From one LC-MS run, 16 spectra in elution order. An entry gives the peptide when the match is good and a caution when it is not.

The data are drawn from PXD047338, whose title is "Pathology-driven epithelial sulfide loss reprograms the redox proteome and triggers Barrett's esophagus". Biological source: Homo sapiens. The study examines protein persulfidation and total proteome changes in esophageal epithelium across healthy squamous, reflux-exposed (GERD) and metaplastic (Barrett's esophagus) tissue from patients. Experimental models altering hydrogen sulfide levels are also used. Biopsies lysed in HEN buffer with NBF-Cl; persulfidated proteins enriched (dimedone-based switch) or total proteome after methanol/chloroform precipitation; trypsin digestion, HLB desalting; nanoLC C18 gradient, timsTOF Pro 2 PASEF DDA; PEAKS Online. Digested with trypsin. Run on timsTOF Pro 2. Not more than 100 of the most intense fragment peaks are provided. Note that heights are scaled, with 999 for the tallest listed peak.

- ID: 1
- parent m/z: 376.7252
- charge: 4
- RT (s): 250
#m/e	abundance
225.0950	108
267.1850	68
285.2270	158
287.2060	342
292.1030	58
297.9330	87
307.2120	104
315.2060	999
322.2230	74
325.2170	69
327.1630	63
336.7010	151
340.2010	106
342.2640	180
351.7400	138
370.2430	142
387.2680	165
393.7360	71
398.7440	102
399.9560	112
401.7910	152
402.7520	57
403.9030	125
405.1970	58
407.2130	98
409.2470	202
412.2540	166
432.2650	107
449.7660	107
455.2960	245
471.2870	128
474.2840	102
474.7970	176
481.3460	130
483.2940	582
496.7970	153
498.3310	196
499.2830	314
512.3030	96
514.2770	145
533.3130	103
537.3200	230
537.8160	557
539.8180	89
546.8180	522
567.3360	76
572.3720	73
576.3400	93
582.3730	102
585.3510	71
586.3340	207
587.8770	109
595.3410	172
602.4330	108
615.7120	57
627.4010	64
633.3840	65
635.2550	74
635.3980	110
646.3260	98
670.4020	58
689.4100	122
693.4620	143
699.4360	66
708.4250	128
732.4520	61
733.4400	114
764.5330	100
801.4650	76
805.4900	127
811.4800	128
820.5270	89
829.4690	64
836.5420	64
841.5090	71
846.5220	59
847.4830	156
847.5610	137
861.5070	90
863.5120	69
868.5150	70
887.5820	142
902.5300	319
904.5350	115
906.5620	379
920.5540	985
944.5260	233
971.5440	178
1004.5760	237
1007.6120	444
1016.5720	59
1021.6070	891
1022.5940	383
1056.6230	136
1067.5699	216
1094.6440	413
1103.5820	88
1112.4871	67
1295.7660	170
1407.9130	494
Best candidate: no confident match

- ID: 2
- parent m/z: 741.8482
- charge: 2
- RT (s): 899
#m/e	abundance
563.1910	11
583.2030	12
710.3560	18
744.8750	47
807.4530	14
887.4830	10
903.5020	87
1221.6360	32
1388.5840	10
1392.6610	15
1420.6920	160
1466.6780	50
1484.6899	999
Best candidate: M(+15.99)DSTEPPYSQK(+28.03)R, 0.30
Fragment ions:
y7: 903.50

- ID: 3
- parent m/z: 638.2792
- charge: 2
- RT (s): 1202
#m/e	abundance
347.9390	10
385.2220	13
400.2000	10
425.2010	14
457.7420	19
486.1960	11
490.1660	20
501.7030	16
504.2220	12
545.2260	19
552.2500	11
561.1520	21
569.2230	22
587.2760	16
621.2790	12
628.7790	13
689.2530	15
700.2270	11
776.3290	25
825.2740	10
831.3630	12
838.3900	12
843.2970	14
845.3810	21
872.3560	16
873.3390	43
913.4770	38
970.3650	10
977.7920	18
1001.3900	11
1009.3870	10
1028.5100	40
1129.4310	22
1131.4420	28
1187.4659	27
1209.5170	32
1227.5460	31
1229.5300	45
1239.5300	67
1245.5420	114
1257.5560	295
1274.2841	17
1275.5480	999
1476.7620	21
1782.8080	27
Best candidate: SVEDRFDQQK and an aluminium ion in place of three protons (+23.958 Da), position not fixed by the fragments, 0.40
Fragment ions:
precursor: 1275.55
b7: 873.34
b9: 1129.43
y6: 845.38
y8++: 545.23
b5: 587.28
b8: 1001.39

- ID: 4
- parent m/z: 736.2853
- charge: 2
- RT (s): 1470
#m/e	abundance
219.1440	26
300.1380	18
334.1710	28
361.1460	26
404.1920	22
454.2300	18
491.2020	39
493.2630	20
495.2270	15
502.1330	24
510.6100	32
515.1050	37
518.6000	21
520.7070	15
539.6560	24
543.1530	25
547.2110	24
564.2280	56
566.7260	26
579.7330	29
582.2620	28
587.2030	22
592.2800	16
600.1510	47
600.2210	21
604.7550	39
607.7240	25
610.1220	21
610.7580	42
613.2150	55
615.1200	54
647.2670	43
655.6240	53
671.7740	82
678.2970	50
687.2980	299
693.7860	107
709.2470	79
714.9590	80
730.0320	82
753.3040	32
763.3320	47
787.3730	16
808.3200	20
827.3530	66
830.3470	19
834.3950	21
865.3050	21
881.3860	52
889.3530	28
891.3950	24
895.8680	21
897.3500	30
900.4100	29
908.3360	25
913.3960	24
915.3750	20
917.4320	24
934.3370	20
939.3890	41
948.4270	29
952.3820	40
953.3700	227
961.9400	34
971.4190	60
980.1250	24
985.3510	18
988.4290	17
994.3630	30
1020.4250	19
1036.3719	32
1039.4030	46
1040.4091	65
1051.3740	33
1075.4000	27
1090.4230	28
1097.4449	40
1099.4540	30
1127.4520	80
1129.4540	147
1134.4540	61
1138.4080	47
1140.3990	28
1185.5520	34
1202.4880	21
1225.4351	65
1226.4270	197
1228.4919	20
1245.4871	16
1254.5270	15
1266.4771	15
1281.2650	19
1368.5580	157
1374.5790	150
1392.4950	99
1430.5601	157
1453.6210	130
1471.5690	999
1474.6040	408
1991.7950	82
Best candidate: FVSSGS(+79.97)GGGYGGGM(+15.99)R, 0.60; alternatively FVSS(+79.97)GSGGGYGGGM(+15.99)R, 0.25
Fragment ions, taking the likeliest candidate:
precursor: 1471.57
precursor-H3PO4++: 687.30
y13-H3PO4: 1127.45
y9: 827.35
y13: 1225.44
y12-H3PO4: 1040.41
y13-H3PO4++: 564.23
y13++: 613.22
b10-H3PO4: 881.39
y12: 1138.41
y11: 1051.37
y8-NH3: 753.30
b11: 1036.37
y10: 994.36
b3: 334.17
b12-H2O: 1075.40
y12-H3PO4++: 520.71

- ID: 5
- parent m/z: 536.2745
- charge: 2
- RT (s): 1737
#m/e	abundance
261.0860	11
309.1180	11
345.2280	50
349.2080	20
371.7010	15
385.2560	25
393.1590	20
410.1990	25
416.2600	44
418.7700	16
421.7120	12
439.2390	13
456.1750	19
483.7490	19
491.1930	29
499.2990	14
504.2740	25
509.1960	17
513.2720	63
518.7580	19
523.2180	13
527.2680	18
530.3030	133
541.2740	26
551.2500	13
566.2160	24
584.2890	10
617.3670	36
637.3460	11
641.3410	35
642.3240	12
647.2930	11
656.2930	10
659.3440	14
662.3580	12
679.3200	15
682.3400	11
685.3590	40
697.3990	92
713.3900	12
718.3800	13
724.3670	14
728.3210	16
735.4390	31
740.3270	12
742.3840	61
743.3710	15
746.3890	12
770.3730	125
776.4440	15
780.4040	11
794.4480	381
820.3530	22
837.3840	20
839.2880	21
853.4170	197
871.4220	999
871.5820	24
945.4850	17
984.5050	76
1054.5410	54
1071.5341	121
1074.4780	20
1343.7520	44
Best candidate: SLET(-18.01)ENAGLR, 0.85
Precursor error: -1.1 ppm; Bond coverage: 7 of 9
Fragment ions:
y8: 871.42
y8-H2O: 853.42
y5: 530.30
precursor: 1071.53
y9: 984.51
y5-NH3: 513.27
y7: 742.38
y3: 345.23
y4: 416.26
y6-H2O: 641.34
y9-H2O++: 483.75
precursor-H2O++: 527.27
y7++: 371.70
y7-H2O: 724.37
y6: 659.34
y6-NH3: 642.32
b6: 656.29

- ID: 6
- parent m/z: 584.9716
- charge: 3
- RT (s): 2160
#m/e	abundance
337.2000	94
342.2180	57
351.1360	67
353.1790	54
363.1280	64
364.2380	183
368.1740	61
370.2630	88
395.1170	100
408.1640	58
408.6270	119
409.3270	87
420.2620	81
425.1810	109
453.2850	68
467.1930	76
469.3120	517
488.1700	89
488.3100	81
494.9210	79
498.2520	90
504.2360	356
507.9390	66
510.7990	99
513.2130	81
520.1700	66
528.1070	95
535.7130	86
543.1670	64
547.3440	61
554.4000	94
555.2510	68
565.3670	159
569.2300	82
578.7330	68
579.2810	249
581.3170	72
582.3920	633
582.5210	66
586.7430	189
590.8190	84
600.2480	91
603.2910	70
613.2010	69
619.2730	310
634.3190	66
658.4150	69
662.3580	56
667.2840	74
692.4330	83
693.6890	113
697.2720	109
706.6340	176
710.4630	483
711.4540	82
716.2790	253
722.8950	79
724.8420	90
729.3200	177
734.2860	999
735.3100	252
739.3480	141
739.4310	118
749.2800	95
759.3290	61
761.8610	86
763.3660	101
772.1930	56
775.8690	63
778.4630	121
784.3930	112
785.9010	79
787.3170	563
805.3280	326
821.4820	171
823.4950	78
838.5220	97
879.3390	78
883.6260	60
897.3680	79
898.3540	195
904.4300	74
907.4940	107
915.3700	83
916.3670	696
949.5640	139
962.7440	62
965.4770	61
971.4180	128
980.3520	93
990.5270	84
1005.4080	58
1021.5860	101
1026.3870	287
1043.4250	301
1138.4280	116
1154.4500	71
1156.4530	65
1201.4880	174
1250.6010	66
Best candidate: unknown

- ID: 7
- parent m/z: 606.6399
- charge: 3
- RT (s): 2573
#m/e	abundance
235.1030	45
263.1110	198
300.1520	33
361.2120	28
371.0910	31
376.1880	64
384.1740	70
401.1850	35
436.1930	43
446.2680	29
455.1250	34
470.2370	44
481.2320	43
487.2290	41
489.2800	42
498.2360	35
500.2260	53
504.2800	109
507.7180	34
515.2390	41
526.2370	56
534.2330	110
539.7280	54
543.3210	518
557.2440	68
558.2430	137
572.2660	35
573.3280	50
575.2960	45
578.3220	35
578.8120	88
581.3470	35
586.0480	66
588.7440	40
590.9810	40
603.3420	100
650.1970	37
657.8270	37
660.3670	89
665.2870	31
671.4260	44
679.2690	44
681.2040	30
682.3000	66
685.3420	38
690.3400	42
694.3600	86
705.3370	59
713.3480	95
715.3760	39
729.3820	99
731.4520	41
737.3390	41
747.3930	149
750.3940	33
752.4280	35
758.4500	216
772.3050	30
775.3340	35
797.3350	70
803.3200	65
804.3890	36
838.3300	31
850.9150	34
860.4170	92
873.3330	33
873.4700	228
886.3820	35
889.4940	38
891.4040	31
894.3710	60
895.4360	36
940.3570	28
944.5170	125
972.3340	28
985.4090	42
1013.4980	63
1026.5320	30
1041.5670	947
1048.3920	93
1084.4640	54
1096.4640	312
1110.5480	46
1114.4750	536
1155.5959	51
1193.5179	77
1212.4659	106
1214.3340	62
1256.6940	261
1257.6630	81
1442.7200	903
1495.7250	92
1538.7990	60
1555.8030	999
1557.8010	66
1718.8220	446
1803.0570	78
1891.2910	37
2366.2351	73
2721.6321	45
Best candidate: VM(+31.99)LGETNPADSKPGTIR, 0.90
Precursor error: -0.6 ppm; Bond coverage: 11 of 16; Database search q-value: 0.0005
Fragment ions:
y15: 1555.80
y10: 1041.57
y14: 1442.72
y5: 543.32
y16: 1718.82
y8: 873.47
y7: 758.45
b2: 263.11
y9: 944.52
y14-NH3++: 713.35
b3: 376.19
y15-NH3: 1538.80
y11: 1155.60
y6: 671.43
y16-H2O++: 850.92
internal LGE: 300.15
y4: 446.27

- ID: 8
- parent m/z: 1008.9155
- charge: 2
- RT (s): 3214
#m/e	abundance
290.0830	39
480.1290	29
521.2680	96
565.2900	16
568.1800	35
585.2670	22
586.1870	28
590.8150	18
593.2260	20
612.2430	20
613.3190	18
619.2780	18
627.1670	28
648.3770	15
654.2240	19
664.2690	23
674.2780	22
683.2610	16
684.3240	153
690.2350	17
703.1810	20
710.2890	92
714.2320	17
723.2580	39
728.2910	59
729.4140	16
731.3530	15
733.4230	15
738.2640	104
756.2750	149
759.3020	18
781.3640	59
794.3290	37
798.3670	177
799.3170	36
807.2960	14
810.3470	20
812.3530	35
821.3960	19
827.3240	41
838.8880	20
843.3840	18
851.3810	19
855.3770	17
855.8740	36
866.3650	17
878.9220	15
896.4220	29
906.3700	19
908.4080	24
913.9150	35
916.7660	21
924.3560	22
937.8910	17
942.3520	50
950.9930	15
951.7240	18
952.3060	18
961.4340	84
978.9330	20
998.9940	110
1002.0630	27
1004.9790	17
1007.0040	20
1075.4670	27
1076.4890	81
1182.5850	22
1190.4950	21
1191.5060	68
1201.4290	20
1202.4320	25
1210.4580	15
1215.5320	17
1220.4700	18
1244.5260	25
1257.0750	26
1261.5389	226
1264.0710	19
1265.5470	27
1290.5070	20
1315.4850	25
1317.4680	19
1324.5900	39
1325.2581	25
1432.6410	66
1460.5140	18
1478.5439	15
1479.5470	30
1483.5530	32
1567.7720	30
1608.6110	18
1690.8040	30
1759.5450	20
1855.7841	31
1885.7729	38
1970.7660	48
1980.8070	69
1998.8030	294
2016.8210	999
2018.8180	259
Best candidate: GSM(+31.99)YDGLADNYNYGTTSR, 0.85
Precursor error: -0.1 ppm; Bond coverage: 9 of 17; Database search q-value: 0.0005
Fragment ions:
precursor: 2016.82
y11: 1261.54
y7: 798.37
y6: 684.32
b7: 756.28
b7-H2O: 738.26
y5: 521.27
y8: 961.43
a7: 728.29
b9: 942.35
b8: 827.32
b3-H2O: 290.08
b5-H2O: 568.18
b13-NH3: 1479.55
b5: 586.19
y9: 1075.47
b12-H2O: 1315.49
b11-NH3: 1202.43
y11-NH3: 1244.53
b9-H2O: 924.36
y10: 1190.50
b11-H2O: 1201.43
y15++: 855.38
b13-H2O: 1478.54

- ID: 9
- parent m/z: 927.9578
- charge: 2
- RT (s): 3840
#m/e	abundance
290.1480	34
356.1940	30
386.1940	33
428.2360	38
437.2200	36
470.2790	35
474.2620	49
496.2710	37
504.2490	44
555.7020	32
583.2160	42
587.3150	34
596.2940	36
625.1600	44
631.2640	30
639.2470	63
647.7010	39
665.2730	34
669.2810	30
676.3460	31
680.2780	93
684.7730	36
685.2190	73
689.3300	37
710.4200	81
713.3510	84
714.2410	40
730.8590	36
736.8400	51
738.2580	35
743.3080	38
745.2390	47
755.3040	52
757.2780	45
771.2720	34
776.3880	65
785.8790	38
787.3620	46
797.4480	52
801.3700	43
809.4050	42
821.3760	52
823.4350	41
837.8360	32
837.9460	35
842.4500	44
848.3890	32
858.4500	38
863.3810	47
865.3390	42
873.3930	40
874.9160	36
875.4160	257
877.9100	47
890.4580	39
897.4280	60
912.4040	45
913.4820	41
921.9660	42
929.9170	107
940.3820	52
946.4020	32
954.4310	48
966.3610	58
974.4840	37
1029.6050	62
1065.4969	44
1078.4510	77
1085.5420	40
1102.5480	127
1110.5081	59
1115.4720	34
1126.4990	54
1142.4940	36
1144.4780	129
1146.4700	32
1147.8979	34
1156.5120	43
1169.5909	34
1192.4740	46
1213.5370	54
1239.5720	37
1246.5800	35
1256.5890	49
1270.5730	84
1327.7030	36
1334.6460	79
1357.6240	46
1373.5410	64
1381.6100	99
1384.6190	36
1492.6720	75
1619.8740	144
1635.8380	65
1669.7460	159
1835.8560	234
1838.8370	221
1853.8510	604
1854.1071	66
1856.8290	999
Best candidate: EVRLSKEM(+15.99)ERPWVR + an aluminium ion in place of three protons (+23.958 Da) (site open), 0.20; alternatively EVRLSKEMERPW(+15.99)VR + an aluminium ion in place of three protons (+23.958 Da) (site open), 0.15
Fragment ions, taking the likeliest candidate:
y9: 1270.57
y10: 1357.62
y6: 842.45
b11-H2O++: 689.33
b9: 1142.49

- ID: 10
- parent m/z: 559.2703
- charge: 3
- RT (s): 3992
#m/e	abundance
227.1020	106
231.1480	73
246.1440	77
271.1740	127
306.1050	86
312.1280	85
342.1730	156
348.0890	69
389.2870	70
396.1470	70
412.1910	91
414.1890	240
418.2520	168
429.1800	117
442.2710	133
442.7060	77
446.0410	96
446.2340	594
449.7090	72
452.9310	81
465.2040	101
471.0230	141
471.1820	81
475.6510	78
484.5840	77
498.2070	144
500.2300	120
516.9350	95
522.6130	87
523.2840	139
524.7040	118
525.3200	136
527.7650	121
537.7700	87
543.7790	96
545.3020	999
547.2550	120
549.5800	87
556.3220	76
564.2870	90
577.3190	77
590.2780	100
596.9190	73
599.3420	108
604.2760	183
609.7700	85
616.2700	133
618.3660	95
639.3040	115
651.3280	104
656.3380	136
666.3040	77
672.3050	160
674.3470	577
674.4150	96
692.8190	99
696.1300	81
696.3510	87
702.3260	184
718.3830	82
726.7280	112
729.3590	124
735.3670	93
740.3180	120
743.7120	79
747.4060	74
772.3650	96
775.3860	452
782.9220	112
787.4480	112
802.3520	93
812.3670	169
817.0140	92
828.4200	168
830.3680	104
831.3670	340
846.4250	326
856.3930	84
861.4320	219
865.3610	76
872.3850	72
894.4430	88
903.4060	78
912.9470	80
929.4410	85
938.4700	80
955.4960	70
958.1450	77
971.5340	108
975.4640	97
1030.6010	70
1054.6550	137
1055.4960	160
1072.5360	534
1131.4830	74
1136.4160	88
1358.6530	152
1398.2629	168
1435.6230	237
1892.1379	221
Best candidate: AGGLDW(+3.99)PEATEVSPSR, 0.40
Fragment ions:
y5: 545.30
y4: 446.23
y6: 674.35
y10: 1072.54
y7: 775.39
y8: 846.43
b6: 604.28
b8-H2O: 812.37
y8-H2O: 828.42
y10-NH3: 1055.50
y3-NH3: 342.17
y6-H2O: 656.34
y10-H2O++: 527.77
b8: 830.37
y9: 975.46
b11: 1131.48

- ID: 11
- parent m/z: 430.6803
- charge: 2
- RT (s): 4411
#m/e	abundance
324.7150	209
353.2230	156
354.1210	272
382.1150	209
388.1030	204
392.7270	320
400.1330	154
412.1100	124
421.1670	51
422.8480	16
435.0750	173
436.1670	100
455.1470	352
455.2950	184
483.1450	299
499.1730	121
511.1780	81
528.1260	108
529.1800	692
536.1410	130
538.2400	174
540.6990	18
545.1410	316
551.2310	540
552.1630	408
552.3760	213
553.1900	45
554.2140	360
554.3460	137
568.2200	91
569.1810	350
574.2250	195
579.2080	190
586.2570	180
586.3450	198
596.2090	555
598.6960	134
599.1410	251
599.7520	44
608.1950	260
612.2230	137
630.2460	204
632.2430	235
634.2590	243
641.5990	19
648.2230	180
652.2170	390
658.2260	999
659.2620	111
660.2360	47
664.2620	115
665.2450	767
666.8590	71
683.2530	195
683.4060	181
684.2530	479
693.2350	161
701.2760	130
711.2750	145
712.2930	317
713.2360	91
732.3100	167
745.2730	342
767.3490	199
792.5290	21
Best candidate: IDEFEAL with an aluminium ion in place of three protons (+23.958 Da); the site is not settled, 0.90
Fragment ions:
b5: 658.23
b4: 529.18
a3: 354.12
y5: 632.24
b3: 382.12
b4-H2O: 511.18

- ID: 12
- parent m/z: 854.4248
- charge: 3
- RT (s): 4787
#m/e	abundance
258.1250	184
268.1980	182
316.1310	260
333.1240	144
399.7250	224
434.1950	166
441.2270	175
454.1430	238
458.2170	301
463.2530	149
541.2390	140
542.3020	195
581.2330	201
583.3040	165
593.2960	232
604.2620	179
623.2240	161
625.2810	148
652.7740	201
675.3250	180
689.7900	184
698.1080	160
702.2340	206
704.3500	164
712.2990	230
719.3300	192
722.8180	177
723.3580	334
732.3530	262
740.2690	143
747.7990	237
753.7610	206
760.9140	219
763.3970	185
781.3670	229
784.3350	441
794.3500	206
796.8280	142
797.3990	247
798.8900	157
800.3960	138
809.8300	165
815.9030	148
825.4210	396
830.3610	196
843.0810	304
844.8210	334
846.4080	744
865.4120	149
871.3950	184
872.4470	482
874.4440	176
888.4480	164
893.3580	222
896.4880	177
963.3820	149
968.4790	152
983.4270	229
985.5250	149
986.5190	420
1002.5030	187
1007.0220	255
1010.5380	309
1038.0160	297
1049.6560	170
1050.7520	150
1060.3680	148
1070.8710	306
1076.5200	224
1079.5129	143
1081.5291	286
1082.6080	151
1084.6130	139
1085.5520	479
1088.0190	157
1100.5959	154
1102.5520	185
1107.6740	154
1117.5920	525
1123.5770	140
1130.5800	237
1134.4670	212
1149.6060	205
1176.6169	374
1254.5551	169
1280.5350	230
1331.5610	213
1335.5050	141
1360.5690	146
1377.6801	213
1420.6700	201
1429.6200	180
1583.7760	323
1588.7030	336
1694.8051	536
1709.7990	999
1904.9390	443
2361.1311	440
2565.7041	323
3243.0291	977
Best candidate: EAQASGLNVVM(+15.99)LGM(+31.99)AGADPEQLRR, 0.35
Fragment ions:
y15++: 846.41
y17: 1904.94
y22: 2361.13
y13++: 723.36
y19++: 1038.02
y20++: 1081.53
y6++: 399.73

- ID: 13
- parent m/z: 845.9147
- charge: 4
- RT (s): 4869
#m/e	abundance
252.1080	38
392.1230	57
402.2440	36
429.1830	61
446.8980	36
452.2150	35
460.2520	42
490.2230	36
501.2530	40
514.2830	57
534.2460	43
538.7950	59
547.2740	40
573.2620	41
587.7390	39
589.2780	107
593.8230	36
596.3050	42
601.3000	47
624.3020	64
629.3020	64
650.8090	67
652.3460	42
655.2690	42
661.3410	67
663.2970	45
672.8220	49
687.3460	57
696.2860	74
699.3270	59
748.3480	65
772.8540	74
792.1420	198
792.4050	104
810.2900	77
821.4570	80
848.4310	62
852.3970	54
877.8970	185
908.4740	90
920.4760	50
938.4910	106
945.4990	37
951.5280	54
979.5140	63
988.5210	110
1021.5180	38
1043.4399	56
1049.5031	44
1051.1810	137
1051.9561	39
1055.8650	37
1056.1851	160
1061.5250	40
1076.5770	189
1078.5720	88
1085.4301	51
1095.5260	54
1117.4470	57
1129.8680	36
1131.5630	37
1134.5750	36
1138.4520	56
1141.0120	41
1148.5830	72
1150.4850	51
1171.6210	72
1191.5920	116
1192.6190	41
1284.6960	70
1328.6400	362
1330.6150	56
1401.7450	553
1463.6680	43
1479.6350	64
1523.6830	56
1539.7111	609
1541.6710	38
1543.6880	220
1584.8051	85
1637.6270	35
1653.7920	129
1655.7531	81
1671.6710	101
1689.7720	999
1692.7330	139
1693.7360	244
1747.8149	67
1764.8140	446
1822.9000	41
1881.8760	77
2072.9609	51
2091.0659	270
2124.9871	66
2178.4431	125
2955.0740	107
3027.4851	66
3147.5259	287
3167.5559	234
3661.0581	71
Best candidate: SQPM(+15.99)M(+31.99)PVSRPMGPVPNPQPIDPASLEEFKR, 0.10; alternatively SQPMM(+15.99)PVSRPM(+31.99)GPVPNPQPIDPASLEEFKR, 0.10; alternatively SQPM(+15.99)MPVSRPM(+31.99)GPVPNPQPIDPASLEEFKR, 0.10
Fragment ions, taking the likeliest candidate:
b28++: 1539.71
y12: 1401.75
b25-NH3++: 1328.64
y28-H2O: 3147.53
y19: 2091.07
b14: 1543.69
y28++++: 792.14
y9: 1076.58
b16++: 877.90
y10: 1191.59
y7: 908.47
y6: 821.46
y8: 979.51
y9++: 538.80
b20++: 1095.53
y10++: 596.31
y28+++: 1055.87

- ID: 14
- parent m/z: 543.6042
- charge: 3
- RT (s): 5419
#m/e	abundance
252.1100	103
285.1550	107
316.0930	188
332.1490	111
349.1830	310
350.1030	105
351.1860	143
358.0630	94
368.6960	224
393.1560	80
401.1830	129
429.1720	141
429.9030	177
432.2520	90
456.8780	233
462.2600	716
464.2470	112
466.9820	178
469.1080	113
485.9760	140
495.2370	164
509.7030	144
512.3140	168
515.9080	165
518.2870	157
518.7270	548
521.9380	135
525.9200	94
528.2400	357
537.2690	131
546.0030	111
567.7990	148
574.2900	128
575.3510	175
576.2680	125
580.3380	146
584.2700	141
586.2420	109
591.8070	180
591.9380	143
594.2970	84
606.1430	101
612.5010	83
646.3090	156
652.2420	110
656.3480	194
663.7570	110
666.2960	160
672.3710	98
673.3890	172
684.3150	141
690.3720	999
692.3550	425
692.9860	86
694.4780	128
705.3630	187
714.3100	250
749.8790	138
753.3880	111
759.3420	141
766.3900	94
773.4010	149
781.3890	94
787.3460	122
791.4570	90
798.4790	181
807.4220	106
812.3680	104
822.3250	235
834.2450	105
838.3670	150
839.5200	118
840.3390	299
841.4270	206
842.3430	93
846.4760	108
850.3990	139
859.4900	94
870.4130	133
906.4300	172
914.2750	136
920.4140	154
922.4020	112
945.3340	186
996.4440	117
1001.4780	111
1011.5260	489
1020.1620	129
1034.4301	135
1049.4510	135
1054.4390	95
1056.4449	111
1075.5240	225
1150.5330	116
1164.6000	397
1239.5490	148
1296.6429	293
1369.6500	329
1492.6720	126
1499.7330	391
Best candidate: EGM(+15.99)LVVNGVDLLSSR with an aluminium ion in place of three protons (+23.958 Da); the site is not settled, 0.90
Fragment ions:
y6: 690.37
y4: 462.26
y3: 349.18
b8: 840.34
b8-H2O: 822.33
y5: 575.35
b9-NH3: 922.40
y3-NH3: 332.15
y8: 846.48
y6-H2O: 672.37
b10: 1054.44
b3: 358.06

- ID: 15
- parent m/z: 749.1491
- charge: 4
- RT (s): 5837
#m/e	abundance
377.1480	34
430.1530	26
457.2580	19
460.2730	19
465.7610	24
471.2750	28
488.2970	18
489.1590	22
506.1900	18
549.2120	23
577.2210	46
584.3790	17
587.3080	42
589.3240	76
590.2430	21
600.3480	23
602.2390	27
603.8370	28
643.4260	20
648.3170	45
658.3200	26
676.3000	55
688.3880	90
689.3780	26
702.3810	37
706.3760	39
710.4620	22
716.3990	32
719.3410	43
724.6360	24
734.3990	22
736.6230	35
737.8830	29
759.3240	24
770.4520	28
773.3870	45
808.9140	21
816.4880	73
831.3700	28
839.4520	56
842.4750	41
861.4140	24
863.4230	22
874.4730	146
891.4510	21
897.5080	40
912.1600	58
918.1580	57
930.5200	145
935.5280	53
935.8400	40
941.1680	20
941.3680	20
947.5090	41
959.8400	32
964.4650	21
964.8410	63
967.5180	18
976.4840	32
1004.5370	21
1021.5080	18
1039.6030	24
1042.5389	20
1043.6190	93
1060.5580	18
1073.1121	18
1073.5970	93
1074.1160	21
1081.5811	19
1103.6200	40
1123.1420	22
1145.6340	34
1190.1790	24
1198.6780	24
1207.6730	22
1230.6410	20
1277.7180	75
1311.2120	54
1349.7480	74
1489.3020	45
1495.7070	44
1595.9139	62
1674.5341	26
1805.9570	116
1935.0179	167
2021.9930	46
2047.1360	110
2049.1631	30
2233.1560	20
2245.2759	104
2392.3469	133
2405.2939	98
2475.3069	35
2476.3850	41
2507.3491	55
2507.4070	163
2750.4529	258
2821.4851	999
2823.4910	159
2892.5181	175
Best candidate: unassigned

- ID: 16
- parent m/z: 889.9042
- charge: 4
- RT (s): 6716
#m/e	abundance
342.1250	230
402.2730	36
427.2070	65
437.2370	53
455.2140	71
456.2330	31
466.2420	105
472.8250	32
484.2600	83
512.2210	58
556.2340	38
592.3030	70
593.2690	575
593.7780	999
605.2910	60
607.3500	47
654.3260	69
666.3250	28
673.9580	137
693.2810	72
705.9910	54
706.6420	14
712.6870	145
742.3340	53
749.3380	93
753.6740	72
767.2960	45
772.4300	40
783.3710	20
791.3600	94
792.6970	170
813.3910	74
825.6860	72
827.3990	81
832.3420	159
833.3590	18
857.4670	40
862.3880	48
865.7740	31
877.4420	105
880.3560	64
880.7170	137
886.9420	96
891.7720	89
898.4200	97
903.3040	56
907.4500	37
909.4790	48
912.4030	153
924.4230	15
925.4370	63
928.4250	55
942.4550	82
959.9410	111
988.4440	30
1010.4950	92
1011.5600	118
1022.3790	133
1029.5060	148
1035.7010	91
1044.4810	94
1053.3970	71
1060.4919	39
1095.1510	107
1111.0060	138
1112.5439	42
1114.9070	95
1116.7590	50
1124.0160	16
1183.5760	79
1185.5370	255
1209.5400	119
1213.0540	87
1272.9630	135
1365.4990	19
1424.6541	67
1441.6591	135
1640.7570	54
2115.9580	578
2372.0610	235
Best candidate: LGLGIDEDEVAAEEPNAAVPDEIPPLEGDEDASR + an aluminium ion in place of three protons (+23.958 Da) (site open), 0.40
Fragment ions:
y20: 2115.96
y11++: 593.27
y11: 1185.54
b23: 2372.06
y15++: 832.34
b14: 1441.66
b9: 942.46
b12: 1183.58
b8: 813.39
internal EIPP: 437.24
b11: 1112.54
b9-H2O: 924.42